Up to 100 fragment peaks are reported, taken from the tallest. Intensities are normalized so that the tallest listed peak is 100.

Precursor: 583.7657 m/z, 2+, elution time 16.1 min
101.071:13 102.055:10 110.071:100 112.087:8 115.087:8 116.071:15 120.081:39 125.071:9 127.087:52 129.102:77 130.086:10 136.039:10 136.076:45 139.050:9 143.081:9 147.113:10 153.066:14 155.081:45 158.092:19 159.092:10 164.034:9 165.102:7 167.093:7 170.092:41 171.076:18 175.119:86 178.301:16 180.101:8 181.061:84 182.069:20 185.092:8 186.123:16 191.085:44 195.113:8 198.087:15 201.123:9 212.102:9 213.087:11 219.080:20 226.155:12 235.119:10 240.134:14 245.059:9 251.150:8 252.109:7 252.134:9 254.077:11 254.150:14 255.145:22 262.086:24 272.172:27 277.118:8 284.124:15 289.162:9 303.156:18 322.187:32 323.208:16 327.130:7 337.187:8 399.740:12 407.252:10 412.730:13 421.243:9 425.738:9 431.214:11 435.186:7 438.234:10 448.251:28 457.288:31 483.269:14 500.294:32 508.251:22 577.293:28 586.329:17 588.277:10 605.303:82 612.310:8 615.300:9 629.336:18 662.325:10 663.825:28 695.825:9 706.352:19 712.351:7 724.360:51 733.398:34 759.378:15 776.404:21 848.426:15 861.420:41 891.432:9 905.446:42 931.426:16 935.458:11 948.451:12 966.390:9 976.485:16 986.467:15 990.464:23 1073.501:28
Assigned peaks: 175.12: y1, 272.17: y2, 500.29: y4, 629.34: y5, 776.40: y6, 891.43: y7, 948.45: y8, 219.08: b2, 158.09: y1-NH3, 255.15: y2-NH3, 483.27: y4-NH3, 612.31: y5-NH3, 759.38: y6-NH3, 931.43: y8-NH3, 155.08: b2-CH4SO, 212.10: b3-CH4SO, 327.13: b4-CH4SO, 191.09: a2, 102.06: E immonium, 112.09: R-NH3 immonium, 120.08: F immonium
Top hit: M(+15.99)AGDFEGK(+43.01)PR (confidence 0.85); alternatively (+43.01)-M(+15.99)AGDFEGKPR (confidence 0.05)
Positional isomers that this scan does not fully resolve.
PTMs: oxidation on M1 and carbamylation on K8
Share of listed intensity explained: 24%
Bonds covered: 7 of 9
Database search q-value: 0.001
Order not fixed by the main ion series: M1-A2, G7-K8

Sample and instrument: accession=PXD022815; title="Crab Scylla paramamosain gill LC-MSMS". Origin (species): Scylla paramamosain. enzyme=trypsin. The mass spectrometer used was Orbitrap Fusion Lumos, with HCD as the fragmentation method.